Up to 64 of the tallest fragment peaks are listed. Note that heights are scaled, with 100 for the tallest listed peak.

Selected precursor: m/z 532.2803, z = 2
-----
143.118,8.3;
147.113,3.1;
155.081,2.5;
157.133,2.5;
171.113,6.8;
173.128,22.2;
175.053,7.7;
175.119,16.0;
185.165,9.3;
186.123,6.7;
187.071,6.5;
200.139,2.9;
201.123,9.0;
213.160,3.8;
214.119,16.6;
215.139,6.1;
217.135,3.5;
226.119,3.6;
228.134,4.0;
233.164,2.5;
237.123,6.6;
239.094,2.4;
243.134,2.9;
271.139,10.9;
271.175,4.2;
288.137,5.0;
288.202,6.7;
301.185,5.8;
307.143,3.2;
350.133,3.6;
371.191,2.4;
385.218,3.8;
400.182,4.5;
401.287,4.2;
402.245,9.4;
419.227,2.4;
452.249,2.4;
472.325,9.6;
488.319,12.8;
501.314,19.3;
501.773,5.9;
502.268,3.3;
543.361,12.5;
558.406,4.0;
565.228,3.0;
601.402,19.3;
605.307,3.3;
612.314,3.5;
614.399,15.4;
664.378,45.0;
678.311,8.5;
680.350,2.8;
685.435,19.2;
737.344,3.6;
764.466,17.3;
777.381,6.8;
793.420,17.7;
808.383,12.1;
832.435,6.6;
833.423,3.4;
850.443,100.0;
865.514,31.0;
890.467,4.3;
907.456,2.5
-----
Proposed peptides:
#1 (+43.01)-GIGEYVNIR: 99%
Modifications: carbamylation on the N-terminus
Formula: C46H74N14O15
Share of listed intensity explained: 49%
Bonds covered: 7 of 8
Organism: Homo sapiens
Neutral mass: 1062.546 Da
Residues whose order the peaks leave open: G1-I2
Ion assignments: 175.119 [y1 +R] | 288.202 [y2 +I] | 402.245 [y3 +N] | 501.314 [y4 +V] | 664.378 [y5 +Y] | 793.420 [y6 +E] | 850.443 [y7 +G] | 214.119 [b2 +(+43.01)-GI] | 271.139 [b3 +G] | 400.182 [b4 +E] | 271.175 [y2-NH3] | 385.218 [y3-NH3] | 832.435 [y7-H2O] | 186.123 [a2] | 143.118 [int(IG-CO)] | 171.113 [int(IG)] | 187.071 [int(GE)] | 200.139 [int(NI-CO)] | 228.134 [int(NI)] | 350.133 [int(GEY)]
Probable co-eluting peptide: LEQPDPGAVAAAAILR/3 at m/z 531.30, with 243.134 [b2] | 371.191 [b3] | 401.287 [y3] | 472.325 [y4] | 543.361 [y5] | 614.399 [y6] | 685.435 [y7] | 737.344 [b7] | 808.383 [b8] | 907.456 [b9]

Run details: Derived from Homo sapiens. Conditions of this sample: strain: NB4; material: cells; medium: RPMI-1640; method: label-free nanoLC-MS/MS, Q Exactive, Top10 HCD. The proteins had been digested by trypsin. Fragmentation mode: HCD.